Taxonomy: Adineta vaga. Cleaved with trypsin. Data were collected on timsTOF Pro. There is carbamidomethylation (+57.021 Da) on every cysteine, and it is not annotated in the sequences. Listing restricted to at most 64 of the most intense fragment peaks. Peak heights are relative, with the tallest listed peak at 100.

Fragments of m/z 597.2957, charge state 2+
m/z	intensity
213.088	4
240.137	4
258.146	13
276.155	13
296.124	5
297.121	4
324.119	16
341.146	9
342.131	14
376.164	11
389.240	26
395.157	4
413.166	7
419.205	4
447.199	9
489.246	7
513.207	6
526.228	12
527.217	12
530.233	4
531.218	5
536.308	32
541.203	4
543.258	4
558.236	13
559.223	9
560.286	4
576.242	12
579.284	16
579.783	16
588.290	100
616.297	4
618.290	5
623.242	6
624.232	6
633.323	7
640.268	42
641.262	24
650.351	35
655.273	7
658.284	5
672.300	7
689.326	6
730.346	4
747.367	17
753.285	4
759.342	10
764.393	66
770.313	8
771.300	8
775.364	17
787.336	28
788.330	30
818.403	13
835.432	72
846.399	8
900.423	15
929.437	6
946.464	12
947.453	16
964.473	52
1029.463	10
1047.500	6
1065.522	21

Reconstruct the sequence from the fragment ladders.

The precursor's neutral mass is 1192.577 Da, given m/z 597.2957 and charge 2+.

The y ladder begins at 19.018 (water plus a proton) and is read from the C-terminus:
y2 276.155: +257.137 = possibly E + K, or R + T
y3 389.240: +113.085 = L/I
y4 536.308: +147.068 = F
y5 650.351: +114.043 = N
y6 764.393: +114.042 = N
y7 835.432: +71.039 = A
y8 964.473: +129.041 = E
y9 1065.522: +101.049 = T
Going from the last y ion to the whole peptide (MH+): 128.06 = Q

Together the steps give QTEANNFL[257.137 Da], with each open stretch written as its mass. I and L are not distinguished.

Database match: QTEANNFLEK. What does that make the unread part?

Gap 257.137 -> EK (257.138)
Whole peptide: calculated 1192.572 Da, measured 1192.577.

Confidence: 0.99
Peak assignments: 213.088 [b2-NH3], 258.146 [y2-H2O], 276.155 [y2], 341.146 [b3-H2O], 342.131 [b3-NH3], 376.164 [NNF internal], 389.240 [y3], 413.166 [b4-NH3], 447.199 [ANNF internal], 489.246 [NNFL internal], 526.228 [b5-H2O], 536.308 [y4], 588.290 [p-H2O^2], 633.323 [y5-NH3], 640.268 [b6-H2O], 650.351 [y5], 658.284 [b6], 747.367 [y6-NH3], 764.393 [y6], 787.336 [b7-H2O], 818.403 [y7-NH3], 835.432 [y7], 900.423 [b8-H2O], 946.464 [y8-H2O], 947.453 [y8-NH3], 964.473 [y8], 1029.463 [b9-H2O], 1065.522 [y9]